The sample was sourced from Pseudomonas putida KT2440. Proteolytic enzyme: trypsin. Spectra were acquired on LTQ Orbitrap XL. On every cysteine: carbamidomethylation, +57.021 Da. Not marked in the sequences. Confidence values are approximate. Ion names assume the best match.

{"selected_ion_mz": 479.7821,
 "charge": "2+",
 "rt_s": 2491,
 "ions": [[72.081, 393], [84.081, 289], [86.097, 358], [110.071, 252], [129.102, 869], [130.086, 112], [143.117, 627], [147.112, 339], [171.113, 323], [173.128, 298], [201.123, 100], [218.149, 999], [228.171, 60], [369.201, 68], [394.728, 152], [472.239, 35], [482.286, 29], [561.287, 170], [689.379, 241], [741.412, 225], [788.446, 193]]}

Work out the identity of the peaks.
[(72.081, "V immonium"), (84.081, "K-NH3 immonium"), (86.097, "L/I immonium"), (129.102, "y1-H2O"), (130.086, "y1-NH3"), (143.117, "a2"), (147.112, "y1"), (171.113, "b2"), (201.123, "y2-NH3"), (218.149, "y2"), (228.171, "int. VK"), (394.728, "y7²⁺"), (472.239, "int. KEVD"), (561.287, "y5"), (689.379, "y6"), (741.412, "b7"), (788.446, "y7")]

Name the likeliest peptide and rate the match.
GIVKEVDAK, confident, 99%

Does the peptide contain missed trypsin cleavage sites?
Number missed: 1, directly after K4.